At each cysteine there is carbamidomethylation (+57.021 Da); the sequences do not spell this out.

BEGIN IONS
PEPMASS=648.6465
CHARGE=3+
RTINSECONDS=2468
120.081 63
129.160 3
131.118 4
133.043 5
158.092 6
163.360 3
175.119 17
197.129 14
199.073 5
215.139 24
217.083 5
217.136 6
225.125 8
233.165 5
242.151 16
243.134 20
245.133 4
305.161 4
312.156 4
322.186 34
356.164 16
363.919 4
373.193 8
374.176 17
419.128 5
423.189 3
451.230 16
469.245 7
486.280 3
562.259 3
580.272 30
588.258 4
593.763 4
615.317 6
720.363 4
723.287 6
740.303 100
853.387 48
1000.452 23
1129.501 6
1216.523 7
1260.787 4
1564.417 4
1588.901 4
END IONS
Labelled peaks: 175.119 = y1 +R, 322.186 = y2 +F, 451.230 = y3 +E, 580.272 = y4 +E, 740.303 = y5 +C, 853.387 = y6 +L, 1000.452 = y7 +F, 1129.501 = y8 +E, 1216.523 = y9 +S, 243.134 = b2 +EL, 374.176 = b3 +M, 615.317 = b5 +LQ, 158.092 = y1-NH3, 305.161 = y2-NH3, 562.259 = y4-H2O, 225.125 = b2-H2O, 356.164 = b3-H2O, 469.245 = b4-H2O, 215.139 = a2, 199.073 = int(SE-H2O), 217.083 = int(SE), 217.136 = int(LM-CO), 242.151 = int(LQ), 245.133 = int(LM), 373.193 = int(MLQ), 120.081 = immonium F, 133.043 = immonium C(cam)
Suggested sequence: ELMLQLSEFLCEEFR [firm, 99%]
Mods: only the fixed ones
Elemental formula: C86H134N20O27S2
Theoretical neutral mass: 1942.9169 Da
Error: +0.4 ppm
Share of listed intensity explained: 86%
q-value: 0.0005
Protein: Carboxypeptidase N catalytic chain (CPN1, P15169)
Observed mass: 1942.918 Da
Order taken from the database: E1-L2, L4-Q5

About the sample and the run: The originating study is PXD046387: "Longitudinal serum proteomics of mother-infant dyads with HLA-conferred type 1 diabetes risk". The sample was sourced from Homo sapiens. The sample: material: serum; clinical group: HLA-conferred type 1 diabetes risk. The enzyme used for digestion was trypsin. Fragmentation was carried out by HCD, with Q Exactive HF as the instrument.